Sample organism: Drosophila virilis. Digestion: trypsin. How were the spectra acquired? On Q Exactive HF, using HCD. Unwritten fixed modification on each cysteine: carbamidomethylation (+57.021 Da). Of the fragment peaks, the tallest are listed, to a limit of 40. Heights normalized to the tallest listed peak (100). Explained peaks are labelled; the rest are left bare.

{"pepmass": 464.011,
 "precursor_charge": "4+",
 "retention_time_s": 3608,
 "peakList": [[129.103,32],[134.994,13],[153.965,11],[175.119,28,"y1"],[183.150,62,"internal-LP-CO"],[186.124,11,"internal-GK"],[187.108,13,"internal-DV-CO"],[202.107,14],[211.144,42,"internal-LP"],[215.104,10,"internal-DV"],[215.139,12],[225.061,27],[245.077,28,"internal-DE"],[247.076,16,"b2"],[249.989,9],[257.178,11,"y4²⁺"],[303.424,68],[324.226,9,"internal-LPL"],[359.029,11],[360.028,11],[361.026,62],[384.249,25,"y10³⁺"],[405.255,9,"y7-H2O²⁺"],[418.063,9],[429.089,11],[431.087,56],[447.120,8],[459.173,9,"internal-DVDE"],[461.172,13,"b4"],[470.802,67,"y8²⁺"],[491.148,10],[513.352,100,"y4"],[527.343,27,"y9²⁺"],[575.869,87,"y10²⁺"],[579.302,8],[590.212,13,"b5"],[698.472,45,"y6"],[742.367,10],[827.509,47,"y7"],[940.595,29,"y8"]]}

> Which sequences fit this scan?
- MDVDELPLLEGKPIKR, 0.99

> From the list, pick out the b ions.
b2, b4 and b5.